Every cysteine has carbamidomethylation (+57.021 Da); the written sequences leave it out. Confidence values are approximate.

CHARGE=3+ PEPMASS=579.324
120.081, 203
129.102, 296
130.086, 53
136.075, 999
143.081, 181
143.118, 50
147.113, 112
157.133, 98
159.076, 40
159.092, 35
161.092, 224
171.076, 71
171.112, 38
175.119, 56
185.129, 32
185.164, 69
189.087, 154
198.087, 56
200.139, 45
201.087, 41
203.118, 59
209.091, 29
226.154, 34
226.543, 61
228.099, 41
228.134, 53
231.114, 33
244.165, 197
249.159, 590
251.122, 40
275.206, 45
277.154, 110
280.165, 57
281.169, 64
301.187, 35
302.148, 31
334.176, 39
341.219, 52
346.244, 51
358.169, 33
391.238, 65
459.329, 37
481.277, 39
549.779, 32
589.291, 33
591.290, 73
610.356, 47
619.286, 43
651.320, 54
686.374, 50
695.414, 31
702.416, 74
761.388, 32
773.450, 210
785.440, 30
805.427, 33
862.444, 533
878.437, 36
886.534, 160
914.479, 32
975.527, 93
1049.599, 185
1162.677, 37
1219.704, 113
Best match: STGTGLGLYIANEIAKK [99%]
Calculated mass: 1734.9516 Da; Bonds covered: 12 of 16; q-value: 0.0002; Protein's organism: Fervidobacterium pennivorans; Precursor neutral mass: 1734.950 Da; Residues the ladder does not order: S1-T2, G3-T4, G5-L6, N12-E13
Ion assignments:
147.113  y1
275.206  y2
346.244  y3
459.329  y4
702.416  y6
773.450  y7
886.534  y8
1049.599  y9
1162.677  y10
1219.704  y11
610.356  y11(2+)
695.414  y13(2+)
189.087  b2
129.102  y1-H2O
130.086  y1-NH3
171.076  b2-H2O
228.099  b3-H2O
161.092  a2
143.118  internal-GL-CO
157.133  internal-IA-CO
159.076  internal-TG
171.112  internal-GL
185.129  internal-IA
200.139  internal-AK
228.134  internal-GLG
249.159  internal-LY-CO
277.154  internal-LY
334.176  internal-GLY
341.219  internal-GLGL
136.075  Imm-Y

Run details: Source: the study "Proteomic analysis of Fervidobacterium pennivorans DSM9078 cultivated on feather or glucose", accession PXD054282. Organism(s): Fervidobacterium pennivorans DSM 9078. Sample conditions: strain: DSM 9078; genome: CP003260. The digest was prepared with trypsin. Acquired on Orbitrap Exploris 480.